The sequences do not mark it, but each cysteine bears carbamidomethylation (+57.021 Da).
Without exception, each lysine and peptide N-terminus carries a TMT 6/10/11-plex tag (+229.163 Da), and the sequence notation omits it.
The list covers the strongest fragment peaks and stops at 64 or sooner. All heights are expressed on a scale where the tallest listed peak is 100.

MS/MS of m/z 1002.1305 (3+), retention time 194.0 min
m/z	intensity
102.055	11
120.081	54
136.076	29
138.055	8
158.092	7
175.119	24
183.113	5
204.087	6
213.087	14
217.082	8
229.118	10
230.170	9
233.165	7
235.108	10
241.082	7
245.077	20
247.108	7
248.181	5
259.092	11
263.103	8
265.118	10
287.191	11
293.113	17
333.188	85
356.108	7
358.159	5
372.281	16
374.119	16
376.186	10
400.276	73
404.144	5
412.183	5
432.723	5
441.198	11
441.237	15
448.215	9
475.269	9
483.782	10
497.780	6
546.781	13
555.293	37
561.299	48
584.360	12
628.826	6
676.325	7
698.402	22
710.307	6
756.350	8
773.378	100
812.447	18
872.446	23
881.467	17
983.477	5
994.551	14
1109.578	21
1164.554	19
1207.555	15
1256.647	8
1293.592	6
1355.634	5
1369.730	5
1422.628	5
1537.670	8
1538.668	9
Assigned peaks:
175.119  y1 +R
333.188  y3 +GT
448.215  y4 +D
561.299  y5 +L
676.325  y6 +D
773.378  y7 +P
872.446  y8 +V
1164.554  y10 +YE
1293.592  y11 +E
1422.628  y12 +E
1537.670  y13 +D
287.191  b1 +G
400.276  b2 +L
584.360  b4 +PS
698.402  b5 +N
812.447  b6 +N
1207.555  b9 +S[Phospho]LD
158.092  y1-NH3
756.350  y7-NH3
983.477  y9-H2O
881.467  b7-H3PO4
994.551  b8-H3PO4
1109.578  b9-H3PO4
1256.647  b10-H3PO4
1369.730  b11-H3PO4
372.281  a2
213.087  internal-PD
217.082  internal-DE-CO
229.118  internal-LD
235.108  internal-DF-CO
241.082  internal-EE-H2O
245.077  internal-DE
259.092  internal-EE
263.103  internal-DF
265.118  internal-EY-CO
293.113  internal-EY
356.108  internal-DEE-H2O
358.159  internal-LDE
374.119  internal-DEE
376.186  internal-LDF
441.198  internal-EVPD
102.055  imm(E)
120.081  imm(F)
136.076  imm(Y)
230.170  tag ion
1538.668  y13 iso1
Top hit: GLPSNNS[Phospho]LDFLDEEYEVPDLDGTR - confident, 99%
Monoisotopic mass: 3003.3589 Da; Mass error: +3.6 ppm; Backbone bonds with an ion: 17 of 23; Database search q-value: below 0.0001; Observed mass: 3003.370 Da

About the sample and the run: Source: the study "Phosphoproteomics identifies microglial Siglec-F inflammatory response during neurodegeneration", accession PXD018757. Derived from Mus musculus. Digestion was done with trypsin. Ion dissociation was performed by HCD.